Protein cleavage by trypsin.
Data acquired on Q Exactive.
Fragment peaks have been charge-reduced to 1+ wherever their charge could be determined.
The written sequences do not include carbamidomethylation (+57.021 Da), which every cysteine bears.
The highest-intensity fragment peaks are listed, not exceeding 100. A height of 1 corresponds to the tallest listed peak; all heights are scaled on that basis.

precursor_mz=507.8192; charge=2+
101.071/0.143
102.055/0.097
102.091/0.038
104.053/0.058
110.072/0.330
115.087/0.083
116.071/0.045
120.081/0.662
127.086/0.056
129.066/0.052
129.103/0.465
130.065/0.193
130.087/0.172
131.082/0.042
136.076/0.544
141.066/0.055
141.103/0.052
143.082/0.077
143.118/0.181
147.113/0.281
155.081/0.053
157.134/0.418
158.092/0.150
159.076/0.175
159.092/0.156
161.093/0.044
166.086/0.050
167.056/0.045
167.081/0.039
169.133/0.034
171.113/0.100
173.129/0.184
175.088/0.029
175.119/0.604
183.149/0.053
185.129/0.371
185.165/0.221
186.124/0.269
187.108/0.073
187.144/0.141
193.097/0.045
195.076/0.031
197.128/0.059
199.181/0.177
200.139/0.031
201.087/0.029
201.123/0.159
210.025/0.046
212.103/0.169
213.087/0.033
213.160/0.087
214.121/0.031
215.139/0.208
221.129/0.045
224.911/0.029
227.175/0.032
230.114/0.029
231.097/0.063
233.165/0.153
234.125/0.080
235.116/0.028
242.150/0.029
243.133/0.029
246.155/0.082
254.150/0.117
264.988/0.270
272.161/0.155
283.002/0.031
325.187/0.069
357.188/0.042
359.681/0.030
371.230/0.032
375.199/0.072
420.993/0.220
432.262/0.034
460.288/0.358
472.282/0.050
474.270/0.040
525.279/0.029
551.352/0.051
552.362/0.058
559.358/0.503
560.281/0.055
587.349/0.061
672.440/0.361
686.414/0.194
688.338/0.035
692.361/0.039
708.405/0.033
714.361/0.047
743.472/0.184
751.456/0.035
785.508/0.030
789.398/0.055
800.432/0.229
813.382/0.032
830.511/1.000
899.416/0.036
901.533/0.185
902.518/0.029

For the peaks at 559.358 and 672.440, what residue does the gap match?
Gap 113.082: leucine or isoleucine (L/I), residue mass 113.084.

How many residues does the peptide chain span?
It contains 10 residues.

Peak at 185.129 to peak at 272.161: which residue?
The observed gap, 87.032, agrees with the residue mass of serine (S), 87.032.

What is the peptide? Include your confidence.
LASALVAITR
Confidence: 99%

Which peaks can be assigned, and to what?
157.134 -> a2+ | 158.092 -> y1-NH3+ | 175.119 -> y1+ | 185.129 -> b2+ | 212.103 -> int(ASA-H2O) | 230.114 -> int(ASA) | 254.150 -> b3-H2O+ | 272.161 -> b3+ | 325.187 -> b4-H2O+ | 371.230 -> int(SALV) | 460.288 -> y4+ | 559.358 -> y5+ | 672.440 -> y6+ | 743.472 -> y7+ | 830.511 -> y8+

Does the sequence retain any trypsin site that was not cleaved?
No, none.

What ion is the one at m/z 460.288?
The signal at m/z 460.288 corresponds to y4+, namely the last 4 residues (AITR), charge 1+.

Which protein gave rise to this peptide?
Nucleoporin (Tb10.6k15.1530, Q38A83), residues 1058 to 1067.